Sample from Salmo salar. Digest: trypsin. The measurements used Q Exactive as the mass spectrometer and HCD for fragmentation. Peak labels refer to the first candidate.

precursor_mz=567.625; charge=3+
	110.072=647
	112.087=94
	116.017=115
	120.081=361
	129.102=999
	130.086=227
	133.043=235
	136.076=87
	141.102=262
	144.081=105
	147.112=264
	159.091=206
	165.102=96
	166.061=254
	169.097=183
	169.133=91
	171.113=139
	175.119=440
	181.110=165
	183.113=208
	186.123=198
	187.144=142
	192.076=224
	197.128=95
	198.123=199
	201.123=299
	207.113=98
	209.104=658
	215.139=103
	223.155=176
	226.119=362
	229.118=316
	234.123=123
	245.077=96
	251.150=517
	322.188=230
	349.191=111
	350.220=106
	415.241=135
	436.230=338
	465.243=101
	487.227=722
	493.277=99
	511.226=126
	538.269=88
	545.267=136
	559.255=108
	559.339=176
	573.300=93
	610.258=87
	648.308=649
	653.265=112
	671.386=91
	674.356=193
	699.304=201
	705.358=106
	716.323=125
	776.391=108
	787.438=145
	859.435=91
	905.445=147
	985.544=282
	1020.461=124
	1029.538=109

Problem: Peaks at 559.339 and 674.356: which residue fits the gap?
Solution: The peaks are 115.017 apart, matching aspartate (D) with residue mass 115.027.

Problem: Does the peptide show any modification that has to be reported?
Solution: Yes, the peptide bears carbamidomethylation on C6.

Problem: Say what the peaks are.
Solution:
  147.112 y(1) +K
  559.339 y(4) +QQR
  674.356 y(5) +D
  787.438 y(6) +L
  985.544 y(8) +PT
  493.277 y(8)(2+)
  573.300 y(9)(2+) +C(+57.02)
  209.104 b(2) +AH
  322.188 b(3) +I
  716.323 b(6) +SFC(+57.02)
  129.102 y(1)-H2O
  130.086 y(1)-NH3
  436.230 y(7)-NH3(2+)
  538.269 b(5)-H2O
  181.110 a(2)
  110.072 imm. H
  112.087 imm. R-NH3
  120.081 imm. F
  133.043 imm. C(cam)

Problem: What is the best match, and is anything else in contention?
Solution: {"AHISFC(+57.02)PTLDQQRK": "99%"}

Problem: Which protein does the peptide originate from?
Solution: Inter-alpha-trypsin inhibitor heavy chain H3 (LOC106582936, A0A1S3P3C3), residues 231 to 244.

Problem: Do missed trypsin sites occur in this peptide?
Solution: Yes, 1; the enzyme did not cut after R13.

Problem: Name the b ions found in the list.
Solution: b2, b3 and b6.

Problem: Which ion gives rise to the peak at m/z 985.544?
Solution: m/z 985.544 = y(8); the last 8 residues (PTLDQQRK), charge 1+.